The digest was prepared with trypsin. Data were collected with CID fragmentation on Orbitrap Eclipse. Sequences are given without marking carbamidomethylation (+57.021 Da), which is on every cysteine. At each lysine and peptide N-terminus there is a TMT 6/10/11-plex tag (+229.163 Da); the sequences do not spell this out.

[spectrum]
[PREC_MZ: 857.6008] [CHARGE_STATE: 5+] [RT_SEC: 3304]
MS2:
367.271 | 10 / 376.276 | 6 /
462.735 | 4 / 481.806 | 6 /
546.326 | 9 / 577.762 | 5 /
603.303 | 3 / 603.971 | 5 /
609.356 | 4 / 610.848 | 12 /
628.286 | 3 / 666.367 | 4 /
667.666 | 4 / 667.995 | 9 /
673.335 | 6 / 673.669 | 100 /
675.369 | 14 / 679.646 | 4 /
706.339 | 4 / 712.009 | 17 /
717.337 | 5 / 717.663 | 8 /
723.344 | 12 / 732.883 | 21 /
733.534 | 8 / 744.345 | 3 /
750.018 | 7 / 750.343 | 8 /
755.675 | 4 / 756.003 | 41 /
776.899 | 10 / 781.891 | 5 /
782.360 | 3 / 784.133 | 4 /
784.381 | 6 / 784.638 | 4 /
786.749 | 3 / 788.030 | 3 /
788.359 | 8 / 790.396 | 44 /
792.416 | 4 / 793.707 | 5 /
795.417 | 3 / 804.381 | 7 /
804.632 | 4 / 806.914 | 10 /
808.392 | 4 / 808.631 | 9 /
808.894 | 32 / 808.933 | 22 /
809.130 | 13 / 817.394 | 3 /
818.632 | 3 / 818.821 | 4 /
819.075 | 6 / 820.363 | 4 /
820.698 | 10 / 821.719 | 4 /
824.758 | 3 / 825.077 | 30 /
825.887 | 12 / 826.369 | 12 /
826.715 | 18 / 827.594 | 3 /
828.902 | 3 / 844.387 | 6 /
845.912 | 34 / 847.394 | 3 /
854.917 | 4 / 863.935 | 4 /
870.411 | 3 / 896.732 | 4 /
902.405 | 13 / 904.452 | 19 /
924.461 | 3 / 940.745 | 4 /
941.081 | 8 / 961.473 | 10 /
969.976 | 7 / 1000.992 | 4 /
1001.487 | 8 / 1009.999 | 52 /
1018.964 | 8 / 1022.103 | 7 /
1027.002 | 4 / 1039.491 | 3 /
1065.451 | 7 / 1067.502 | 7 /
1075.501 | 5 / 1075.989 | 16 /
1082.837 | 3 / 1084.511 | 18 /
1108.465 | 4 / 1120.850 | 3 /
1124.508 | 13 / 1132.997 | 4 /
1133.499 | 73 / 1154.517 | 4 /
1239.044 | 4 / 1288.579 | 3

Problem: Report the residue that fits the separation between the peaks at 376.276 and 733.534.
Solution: The match is lysine (K) with a TMT 6/10/11-plex tag: gap 357.258, residue mass 357.258.

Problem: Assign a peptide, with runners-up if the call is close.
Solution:
1) HLEGEEDDTKNT[Phospho]ENDPNVEDDEEENDKK [0.98]

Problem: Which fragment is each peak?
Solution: y2^2 (367.271) | y1 (376.276) | b6^2 (462.735) | y4^2 (481.806) | y5^2 (546.326) | b8^2 (577.762) | y11^3 (603.303) | b3 (609.356) | y6^2 (610.848) | b9^2 (628.286) | y13^3 (673.669) | y7^2 (675.369) | b13^3 (679.646) | y14^3 (712.009) | b14^3 (717.663) | y8^2 (732.883) | y2 (733.534) | b15^3 (756.003) | internal KNT[Phospho]E (782.360) | b16^3 (788.359) | y9^2 (790.396) | b5 (795.417) | b10^2 (806.914) | b17^3 (826.369) | y10-H2O^2 (845.912) | y10^2 (854.917) | b11^2 (863.935) | b19^3 (902.405) | y11^2 (904.452) | b6 (924.461) | b20^3 (940.745) | b20^3 iso1 (941.081) | y12^2 (961.473) | b13-H3PO4^2 (969.976) | y13-H2O^2 (1000.992) | y13-NH3^2 (1001.487) | y13^2 (1009.999) | b13^2 (1018.964) | b22^3 (1022.103) | b14-H3PO4^2 (1027.002) | b7 (1039.491) | b14^2 (1075.989) | b15-H3PO4^2 (1084.511) | y22^3 (1120.850) | b15^2 (1133.499) | b8 (1154.517) | b17^2 (1239.044) | b18^2 (1288.579)

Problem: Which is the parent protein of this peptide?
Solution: Nucleoporin NUP313, putative (PF3D7_1446500, Q8IL08), residues 163 to 190.

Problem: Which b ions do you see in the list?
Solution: b3, b5, b6, b7, b8, b9, b10, b11, b13, b14, b15, b16, b17, b18, b19, b20 and b22.

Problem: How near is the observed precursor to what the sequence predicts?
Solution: The m/z calculates to 857.6010, so the error is -0.2 ppm.

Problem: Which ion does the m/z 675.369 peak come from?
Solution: m/z 675.369 is due to y7^2, that is, the last 7 residues (EEENDKK), charge 2+.